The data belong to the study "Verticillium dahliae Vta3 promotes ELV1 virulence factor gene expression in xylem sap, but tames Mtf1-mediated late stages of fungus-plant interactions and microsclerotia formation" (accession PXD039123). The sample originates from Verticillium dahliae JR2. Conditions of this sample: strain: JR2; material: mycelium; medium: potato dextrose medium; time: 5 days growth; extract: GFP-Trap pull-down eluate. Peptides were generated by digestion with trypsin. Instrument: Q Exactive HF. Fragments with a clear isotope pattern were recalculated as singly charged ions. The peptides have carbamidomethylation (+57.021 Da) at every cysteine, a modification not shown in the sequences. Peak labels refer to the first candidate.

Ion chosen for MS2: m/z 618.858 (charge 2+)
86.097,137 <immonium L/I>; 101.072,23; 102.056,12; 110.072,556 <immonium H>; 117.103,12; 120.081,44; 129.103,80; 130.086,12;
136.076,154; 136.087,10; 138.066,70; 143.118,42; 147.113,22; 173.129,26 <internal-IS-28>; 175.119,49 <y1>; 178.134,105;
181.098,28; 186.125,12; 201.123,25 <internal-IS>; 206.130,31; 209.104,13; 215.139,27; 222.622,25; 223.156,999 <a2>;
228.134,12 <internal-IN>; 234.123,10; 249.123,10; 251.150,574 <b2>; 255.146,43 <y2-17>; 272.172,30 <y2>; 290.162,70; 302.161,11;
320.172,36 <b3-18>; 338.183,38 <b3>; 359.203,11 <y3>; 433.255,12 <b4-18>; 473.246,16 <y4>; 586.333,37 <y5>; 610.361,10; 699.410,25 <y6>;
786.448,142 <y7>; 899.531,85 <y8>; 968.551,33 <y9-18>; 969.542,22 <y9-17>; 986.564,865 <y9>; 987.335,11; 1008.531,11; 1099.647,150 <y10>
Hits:
#1 HISISLINSPR (prob. 0.99)
Share of listed intensity explained: 82%
Precursor neutral mass: 1235.701 Da
Order not fixed by the main ion series: none